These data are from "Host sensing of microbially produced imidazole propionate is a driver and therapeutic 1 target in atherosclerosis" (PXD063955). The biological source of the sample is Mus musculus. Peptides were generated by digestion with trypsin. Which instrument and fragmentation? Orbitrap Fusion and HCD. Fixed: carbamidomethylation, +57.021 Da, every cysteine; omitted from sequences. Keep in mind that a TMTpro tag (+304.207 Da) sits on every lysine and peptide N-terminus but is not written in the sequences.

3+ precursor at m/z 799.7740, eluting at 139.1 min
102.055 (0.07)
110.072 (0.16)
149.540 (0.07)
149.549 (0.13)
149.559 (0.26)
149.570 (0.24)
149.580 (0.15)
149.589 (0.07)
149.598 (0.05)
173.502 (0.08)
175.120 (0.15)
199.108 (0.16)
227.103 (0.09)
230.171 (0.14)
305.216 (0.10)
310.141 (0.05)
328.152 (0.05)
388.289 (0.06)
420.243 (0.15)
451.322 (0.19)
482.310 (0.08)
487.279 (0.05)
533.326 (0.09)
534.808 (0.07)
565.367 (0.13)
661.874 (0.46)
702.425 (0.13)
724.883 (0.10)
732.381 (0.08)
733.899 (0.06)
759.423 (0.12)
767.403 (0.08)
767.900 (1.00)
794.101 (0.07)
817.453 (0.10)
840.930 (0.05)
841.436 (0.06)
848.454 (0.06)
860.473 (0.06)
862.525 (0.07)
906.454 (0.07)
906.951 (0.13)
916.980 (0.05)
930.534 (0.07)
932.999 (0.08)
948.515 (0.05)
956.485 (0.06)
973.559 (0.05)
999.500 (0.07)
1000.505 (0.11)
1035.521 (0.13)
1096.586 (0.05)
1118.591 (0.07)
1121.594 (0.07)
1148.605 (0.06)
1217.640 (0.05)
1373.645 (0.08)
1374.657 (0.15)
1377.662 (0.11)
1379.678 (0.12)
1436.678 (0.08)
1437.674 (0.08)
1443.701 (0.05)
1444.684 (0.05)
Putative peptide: DLPETLDELHLDHNK
Est. probability: 90%
Also possible: none found
Mods: only the fixed ones
Bonds covered: 11 of 14
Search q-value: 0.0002
Source protein: Biglycan (Bgn, Q3TAF9)
Taxon: Mus musculus
Residues the ladder does not order: P3-E4, D7-E8, L9-H10
Assignments: 102.055 imm. E | 110.072 imm. H | 305.216 tag ion | 310.141 int. PET-H2O | 328.152 int. PET | 420.243 b1 | 451.322 y1 | 533.326 b2 | 565.367 y2 | 702.425 y3 | 759.423 b4 | 794.101 p-NH3 3+ | 817.453 y4 | 848.454 b12 2+ | 860.473 b5 | 916.980 b13 2+ | 930.534 y5 | 932.999 y13 2+ | 973.559 b6 | 1217.640 b8